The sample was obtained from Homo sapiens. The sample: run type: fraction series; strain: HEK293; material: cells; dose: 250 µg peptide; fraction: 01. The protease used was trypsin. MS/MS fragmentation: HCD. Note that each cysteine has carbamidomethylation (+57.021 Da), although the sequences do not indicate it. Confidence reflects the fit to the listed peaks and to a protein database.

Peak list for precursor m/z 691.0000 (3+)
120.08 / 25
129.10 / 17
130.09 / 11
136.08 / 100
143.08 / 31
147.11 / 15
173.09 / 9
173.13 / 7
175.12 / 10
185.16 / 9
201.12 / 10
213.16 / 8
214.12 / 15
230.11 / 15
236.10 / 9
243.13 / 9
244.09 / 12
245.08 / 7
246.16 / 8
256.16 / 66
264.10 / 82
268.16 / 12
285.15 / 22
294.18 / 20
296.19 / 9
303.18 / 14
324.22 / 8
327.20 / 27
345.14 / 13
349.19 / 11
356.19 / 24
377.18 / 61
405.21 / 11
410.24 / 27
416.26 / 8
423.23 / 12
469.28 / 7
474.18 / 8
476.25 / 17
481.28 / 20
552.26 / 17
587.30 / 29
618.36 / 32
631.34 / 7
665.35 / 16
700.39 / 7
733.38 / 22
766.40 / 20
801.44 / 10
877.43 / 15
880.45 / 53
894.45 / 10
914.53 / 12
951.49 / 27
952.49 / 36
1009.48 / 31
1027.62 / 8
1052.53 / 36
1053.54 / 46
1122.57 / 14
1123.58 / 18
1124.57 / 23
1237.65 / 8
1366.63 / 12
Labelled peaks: y1 (147.11), y2 (294.18), y3 (423.23), y4 (552.26), y5 (665.35), y6 (766.40), y7 (894.45), y8 (1009.48), y9 (1122.57), y11 (1366.63), b2 (264.10), b3 (377.18), b4 (476.25), y1-H2O (129.10), y1-NH3 (130.09), y3-H2O (405.21), y7-NH3 (877.43), a2 (236.10), a3 (349.19), internal TQD (345.14), imm. F (120.08), imm. Y (136.08), y9 13C (1123.58), y9 13C2 (1124.57)
Best hit: (+43.01)-GYLVTQDELDQTLEEFK
How sure: very high, 99%
Modified residues: carbamylation on the N-terminus | Mass error: -0.6 ppm | Cleavages seen: 13 of 16 | Protein: DNA-directed RNA polymerases I, II, and III subunit RPABC1 (POLR2E, P19388) | Residues: 25-41 | Protein's organism: Homo sapiens | Observed mass: 2069.978 Da | Stretches of unproven order: G1-Y2, T5-Q6, D7-E8